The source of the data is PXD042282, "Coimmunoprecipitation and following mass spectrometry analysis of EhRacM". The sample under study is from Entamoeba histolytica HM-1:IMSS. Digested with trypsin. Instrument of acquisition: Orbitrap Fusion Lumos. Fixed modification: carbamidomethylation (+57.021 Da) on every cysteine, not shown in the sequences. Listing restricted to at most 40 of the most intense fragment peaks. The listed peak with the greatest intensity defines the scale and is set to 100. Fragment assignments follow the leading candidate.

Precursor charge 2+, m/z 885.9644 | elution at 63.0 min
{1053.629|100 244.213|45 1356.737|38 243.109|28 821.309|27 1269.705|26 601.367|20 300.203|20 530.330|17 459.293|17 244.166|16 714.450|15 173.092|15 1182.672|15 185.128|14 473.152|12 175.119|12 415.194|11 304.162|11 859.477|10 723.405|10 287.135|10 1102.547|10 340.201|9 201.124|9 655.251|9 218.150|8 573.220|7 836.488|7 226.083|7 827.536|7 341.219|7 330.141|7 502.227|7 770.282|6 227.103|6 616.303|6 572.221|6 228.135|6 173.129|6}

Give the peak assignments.
173.092 (b2) | 185.128 (int LA) | 201.124 (y2-17) | 218.150 (y2) | 227.103 (int EP) | 243.109 (int NQ) | 287.135 (b3) | 330.141 (int NQS) | 415.194 (b4) | 459.293 (y5) | 502.227 (b5) | 530.330 (y6) | 601.367 (y7) | 714.450 (y8) | 827.536 (y9) | 1053.629 (y11) | 1182.672 (y12) | 1269.705 (y13) | 1356.737 (y14)

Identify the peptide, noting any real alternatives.
  TANQSSEPEILAAGALAK | near certain